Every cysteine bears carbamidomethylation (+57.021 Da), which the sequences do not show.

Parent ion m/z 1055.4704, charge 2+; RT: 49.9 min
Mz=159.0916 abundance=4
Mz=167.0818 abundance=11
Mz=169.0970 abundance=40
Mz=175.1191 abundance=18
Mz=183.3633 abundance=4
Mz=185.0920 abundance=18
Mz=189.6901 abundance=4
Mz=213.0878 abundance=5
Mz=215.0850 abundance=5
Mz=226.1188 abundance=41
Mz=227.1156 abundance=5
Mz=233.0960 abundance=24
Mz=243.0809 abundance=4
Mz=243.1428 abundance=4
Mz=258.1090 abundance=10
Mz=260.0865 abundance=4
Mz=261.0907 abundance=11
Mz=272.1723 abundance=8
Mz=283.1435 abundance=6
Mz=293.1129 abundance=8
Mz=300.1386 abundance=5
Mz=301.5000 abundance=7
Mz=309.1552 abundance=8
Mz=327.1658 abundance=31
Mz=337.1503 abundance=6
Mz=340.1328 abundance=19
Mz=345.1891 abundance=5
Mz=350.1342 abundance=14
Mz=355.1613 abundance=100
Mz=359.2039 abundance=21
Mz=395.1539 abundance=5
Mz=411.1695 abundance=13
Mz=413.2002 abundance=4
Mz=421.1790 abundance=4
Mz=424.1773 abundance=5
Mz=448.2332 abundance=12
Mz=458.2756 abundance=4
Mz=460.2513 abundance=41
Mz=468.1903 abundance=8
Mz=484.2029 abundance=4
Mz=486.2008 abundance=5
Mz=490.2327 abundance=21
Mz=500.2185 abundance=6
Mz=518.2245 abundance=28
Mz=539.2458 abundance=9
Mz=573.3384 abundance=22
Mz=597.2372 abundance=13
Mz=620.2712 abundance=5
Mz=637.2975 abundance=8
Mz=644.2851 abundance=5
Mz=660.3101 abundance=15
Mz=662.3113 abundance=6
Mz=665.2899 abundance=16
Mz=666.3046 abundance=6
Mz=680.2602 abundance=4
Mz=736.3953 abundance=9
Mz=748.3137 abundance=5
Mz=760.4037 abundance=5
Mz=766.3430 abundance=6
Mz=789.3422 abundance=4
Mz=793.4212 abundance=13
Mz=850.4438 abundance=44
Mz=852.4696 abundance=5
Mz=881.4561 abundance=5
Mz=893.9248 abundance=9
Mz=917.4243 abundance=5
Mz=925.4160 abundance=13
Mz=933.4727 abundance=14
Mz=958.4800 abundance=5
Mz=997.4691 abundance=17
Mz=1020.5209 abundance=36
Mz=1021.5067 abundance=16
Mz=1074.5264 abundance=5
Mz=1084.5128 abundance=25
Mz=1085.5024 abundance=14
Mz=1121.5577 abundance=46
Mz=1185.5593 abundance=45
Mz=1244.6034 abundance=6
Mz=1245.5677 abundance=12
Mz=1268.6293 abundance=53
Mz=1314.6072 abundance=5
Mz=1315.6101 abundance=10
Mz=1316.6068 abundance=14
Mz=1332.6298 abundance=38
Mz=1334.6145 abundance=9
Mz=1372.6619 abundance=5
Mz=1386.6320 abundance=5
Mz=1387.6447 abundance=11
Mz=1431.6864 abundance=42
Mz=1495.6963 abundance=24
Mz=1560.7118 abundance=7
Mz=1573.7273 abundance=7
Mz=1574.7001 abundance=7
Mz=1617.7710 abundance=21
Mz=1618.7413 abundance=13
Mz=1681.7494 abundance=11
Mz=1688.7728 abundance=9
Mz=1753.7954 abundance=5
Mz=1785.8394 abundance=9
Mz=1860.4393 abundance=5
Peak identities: 272.1723 is y2 | 359.2039 is y3 | 460.2513 is y4 | 573.3384 is y5 | 736.3953 is y6 | 793.4212 is y7 | 850.4438 is y8 | 997.4691 is y9 | 1084.5128 is y10 | 1185.5593 is y11 | 1332.6298 is y12 | 1495.6963 is y13 | 1681.7494 is y15 | 925.4160 is y17^2+ | 261.0907 is b2 | 486.2008 is b5 | 490.2327 is y9-18^2+ | 1121.5577 is y11-64 | 1268.6293 is y12-64 | 1314.6072 is y12-18 | 1315.6101 is y12-17 | 1431.6864 is y13-64 | 1785.8394 is y17-64 | 243.0809 is b2-18 | 340.1328 is b3-18 | 411.1695 is b4-18 | 468.1903 is b5-18 | 597.2372 is b6-18 | 233.0960 is a2 | 226.1188 is int PAG | 258.1090 is int AGE | 300.1386 is int MPA | 345.1891 is int TSR | 350.1342 is int GEY | 355.1613 is int PAGE | 458.2756 is int LTSR | 518.2245 is int PAGEY | 665.2899 is int PAGEYF | 1316.6068 is y12-17 M+1
Possible identities:
#1 EMPAGEYFTSM[+15.9949]GGYLTSRP: 99%
Formula: C92H136N22O31S2
Calculated mass: 2108.9183 Da
Error: +3.8 ppm
Intensity explained: 61%
Bonds covered: 15 of 18
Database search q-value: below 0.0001

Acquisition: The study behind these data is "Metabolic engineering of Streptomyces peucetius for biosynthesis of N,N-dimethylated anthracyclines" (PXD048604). The sample originates from Streptomyces peucetius subsp. caesius. Proteins were digested with trypsin. The peptide ions were fragmented by HCD; the mass spectrometer was Q Exactive HF.